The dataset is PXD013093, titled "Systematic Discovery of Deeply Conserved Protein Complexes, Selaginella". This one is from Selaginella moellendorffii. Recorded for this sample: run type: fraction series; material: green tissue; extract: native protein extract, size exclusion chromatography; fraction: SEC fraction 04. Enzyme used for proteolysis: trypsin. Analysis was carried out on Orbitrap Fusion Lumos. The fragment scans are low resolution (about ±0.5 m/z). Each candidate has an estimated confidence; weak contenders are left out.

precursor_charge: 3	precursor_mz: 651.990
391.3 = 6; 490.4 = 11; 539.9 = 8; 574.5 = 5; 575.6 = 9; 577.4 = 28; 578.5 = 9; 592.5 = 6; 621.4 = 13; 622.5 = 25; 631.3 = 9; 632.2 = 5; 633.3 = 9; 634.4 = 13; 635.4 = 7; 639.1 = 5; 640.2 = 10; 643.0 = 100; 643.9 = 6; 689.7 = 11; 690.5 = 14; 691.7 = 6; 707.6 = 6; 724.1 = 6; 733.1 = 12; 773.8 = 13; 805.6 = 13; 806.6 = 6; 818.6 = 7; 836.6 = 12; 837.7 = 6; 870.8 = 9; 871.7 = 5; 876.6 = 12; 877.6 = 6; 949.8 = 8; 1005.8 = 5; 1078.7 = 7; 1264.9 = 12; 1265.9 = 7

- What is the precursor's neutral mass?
  1952.948 Da, obtained as 3 × (m/z − 1.00728).

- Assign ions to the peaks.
  - y3 +DEK, 391.3
- y4 +V, 490.4
- y5 +S, 577.4
- y6 +L, 690.5
- y7 +D, 805.6
- y8 +A, 876.6
- y9 +E, 1005.8
- y15++, 870.8
- b5, 592.5
- b6 +D, 707.6
- b7 +E, 836.6
- b8 +I, 949.8
- b9 +E, 1078.7
- b9++, 539.9
- b10++ +A, 575.6
- b11 +D, 1264.9
- b12++ +L, 689.7
- b13++ +S, 733.1
- b5-H2O, 574.5
- b7-H2O, 818.6
- b13-H2O++, 724.1
- b14-H2O++, 773.8
- y5 isotope, 578.5
- y6 isotope, 691.7
- y7 isotope, 806.6
- b7 isotope, 837.7
- y8 isotope, 877.6
- b11 isotope, 1265.9

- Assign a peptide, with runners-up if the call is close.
  LTYTLDEIEADLSVDEK (confidence 0.99)

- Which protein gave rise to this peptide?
  33 kDa subunit of oxygen evolving system of photosystem II (SELMODRAFT_187141, D8TBN9), residues 163 to 179; number of other genes with the same peptide: 2.

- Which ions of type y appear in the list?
  y3, y4, y5, y6, y7, y8, y9 and y15.

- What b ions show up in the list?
  b5, b6, b7, b8, b9, b10, b11, b12 and b13.